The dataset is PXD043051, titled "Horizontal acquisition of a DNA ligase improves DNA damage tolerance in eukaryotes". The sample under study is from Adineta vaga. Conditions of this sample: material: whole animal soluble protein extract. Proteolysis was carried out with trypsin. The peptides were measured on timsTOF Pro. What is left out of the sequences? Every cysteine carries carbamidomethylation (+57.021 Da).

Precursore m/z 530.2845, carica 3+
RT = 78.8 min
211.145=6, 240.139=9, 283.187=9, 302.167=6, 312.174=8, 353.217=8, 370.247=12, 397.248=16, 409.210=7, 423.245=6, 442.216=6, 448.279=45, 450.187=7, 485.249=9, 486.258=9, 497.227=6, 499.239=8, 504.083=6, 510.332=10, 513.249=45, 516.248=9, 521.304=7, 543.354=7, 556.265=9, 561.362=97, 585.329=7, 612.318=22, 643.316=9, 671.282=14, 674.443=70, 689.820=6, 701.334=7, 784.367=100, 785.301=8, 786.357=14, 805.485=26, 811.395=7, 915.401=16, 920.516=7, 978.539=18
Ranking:
#1 LPAACVGDMIISTIK, 99%
Elemental formula: C69H121N17O21S2
Precursor error: -3.0 ppm
Matched intensity: 64%
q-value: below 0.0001
Stretches of unproven order: L1-P2, S12-K15
Labelled peaks:
211.145: b2
353.217: b4
448.279: y4
513.249: b5
543.354: y5-H2O
561.362: y5
612.318: b6
674.443: y6
784.367: b8
805.485: y7
915.401: b9
920.516: y8